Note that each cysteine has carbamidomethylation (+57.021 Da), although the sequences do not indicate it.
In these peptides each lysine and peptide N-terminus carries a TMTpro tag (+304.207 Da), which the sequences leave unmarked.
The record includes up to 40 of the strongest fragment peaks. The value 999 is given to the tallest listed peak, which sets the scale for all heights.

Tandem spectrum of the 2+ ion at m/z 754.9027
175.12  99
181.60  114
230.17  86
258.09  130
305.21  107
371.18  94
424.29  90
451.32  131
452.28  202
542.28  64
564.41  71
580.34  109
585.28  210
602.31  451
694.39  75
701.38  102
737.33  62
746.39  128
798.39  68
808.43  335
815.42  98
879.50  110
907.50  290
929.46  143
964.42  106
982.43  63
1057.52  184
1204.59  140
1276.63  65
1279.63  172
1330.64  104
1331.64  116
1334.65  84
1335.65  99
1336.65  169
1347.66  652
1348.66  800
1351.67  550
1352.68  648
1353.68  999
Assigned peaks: 175.12 = y1 +R, 602.31 = y5, 701.38 = y6 +V, 815.42 = y7 +N, 929.46 = y8 +N, 1057.52 = y9 +Q, 452.28 = b1 +F, 580.34 = b2 +Q, 694.39 = b3 +N, 808.43 = b4 +N, 907.50 = b5 +V, 585.28 = y5-NH3, 798.39 = y7-NH3, 424.29 = a1, 879.50 = a5, 746.39 = parent-NH3^2+, 371.18 = internal PCL, 305.21 = tag ion
Peptide candidates:
- FQNNVPCLGR (very high)
Molecular formula: C59[13C]7H106N18[15N]2O18S | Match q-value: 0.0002

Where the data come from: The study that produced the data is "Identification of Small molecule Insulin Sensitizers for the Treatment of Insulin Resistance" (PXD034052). Sample species: Mus musculus. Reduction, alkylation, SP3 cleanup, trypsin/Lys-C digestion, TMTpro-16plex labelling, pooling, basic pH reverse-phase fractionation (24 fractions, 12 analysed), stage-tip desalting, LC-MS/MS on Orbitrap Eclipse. Conditions of this sample: multiplex: pooled TMTpro-16plex channels of mixed experimental conditions. Peptides were generated by digestion with trypsin. Spectra from Orbitrap Eclipse, fragmentation method HCD.